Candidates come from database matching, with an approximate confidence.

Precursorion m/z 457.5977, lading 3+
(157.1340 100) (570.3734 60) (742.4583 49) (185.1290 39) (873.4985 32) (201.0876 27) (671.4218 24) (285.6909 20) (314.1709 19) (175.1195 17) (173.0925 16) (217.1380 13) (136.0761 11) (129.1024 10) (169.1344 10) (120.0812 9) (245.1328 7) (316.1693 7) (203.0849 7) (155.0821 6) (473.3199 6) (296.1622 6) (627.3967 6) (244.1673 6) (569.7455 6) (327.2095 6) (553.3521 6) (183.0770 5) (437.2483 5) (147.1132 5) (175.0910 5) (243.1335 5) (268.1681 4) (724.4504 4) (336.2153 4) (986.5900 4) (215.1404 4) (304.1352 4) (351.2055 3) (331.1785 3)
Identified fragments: y1 +R 175.12; y4 +GLK 473.32; y5 +P 570.37; y5 2+ 285.69; y6 +T 671.42; y6 2+ 336.22; y7 +A 742.46; y8 +M 873.50; y9 +L 986.59; b2 +AL 185.13; b3 +E 314.17; y5-NH3 553.35; y6-H2O 2+ 327.21; y7-H2O 724.45; b3-H2O 296.16; a2 157.13; internal PG 155.08; internal AT 173.09; internal MA-CO 175.09; internal EA-H2O 183.08; internal EA 201.09; internal MA 203.08; internal LE-CO 215.14; internal LM-CO 217.14; internal LE 243.13; internal LM 245.13; internal PGL 268.17; internal MAT 304.14; internal ALM 316.17
Peptide candidates:
- ALEALMATPGLKR, 0.99
PTMs: none
Calculated mass: 1369.7752 Da
Mass error: -2.8 ppm
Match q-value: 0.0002
Measured neutral mass: 1369.771 Da
Residues whose order the peaks leave open: A1-L2, G10-K12

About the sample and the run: The biological material was derived from Triticum aestivum. Digestion of the proteins employed trypsin. MS2 fragmentation method: HCD.